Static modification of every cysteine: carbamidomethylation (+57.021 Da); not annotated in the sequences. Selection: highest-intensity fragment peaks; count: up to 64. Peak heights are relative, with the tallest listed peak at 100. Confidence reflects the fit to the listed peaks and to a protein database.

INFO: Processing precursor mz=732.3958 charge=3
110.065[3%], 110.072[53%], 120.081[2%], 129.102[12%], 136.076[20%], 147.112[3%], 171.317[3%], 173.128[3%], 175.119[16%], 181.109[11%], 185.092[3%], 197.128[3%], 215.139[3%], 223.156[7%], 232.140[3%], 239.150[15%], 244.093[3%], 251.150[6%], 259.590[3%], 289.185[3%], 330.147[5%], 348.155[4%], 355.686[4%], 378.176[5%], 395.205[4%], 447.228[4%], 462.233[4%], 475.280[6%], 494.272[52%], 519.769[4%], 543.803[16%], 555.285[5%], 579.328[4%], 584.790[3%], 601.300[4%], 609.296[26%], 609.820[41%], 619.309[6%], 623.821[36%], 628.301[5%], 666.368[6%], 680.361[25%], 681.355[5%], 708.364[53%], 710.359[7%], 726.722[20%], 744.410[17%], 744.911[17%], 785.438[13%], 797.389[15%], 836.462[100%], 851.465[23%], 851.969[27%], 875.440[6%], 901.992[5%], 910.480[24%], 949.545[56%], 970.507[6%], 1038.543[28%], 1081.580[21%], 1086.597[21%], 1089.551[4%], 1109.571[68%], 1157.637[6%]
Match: VRYYQSLQAHLKVDVYGR 0.99
Mods: none | Chemical formula: C100H155N29O27 | Theoretical neutral mass: 2194.1647 Da | Error: +0.4 ppm | Intensity explained: 84%
Matched peaks:
ion	m/z
y7	836.462
b9	1109.571
y8	949.545
H immonium	110.072
y6	708.364
y4	494.272
b10++	623.821
b8	1038.543
b14++ M+1	851.969
y5	609.296
b11++	680.361
b7	910.480
b14++	851.465
a9	1081.580
y9	1086.597
Y immonium	136.076
parent-NH3+++	726.722
b12++ M+1	744.911
b12++	744.410
y1	175.119
y9++	543.803
b2-NH3	239.150
b6	797.389
b13-NH3++	785.438
b5	710.359
int. HL-CO	223.156
int. HL	251.150
y16++	970.507
y8++	475.280
y10	1157.637
y3-NH3	378.176
b9++	555.285
b8++	519.769
b7-NH3++	447.228
y3	395.205
b5++	355.686
y10++	579.328
y2	232.140
b2-NH3++	120.081

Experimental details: The material is from Homo sapiens. Digested with trypsin. These are HCD spectra.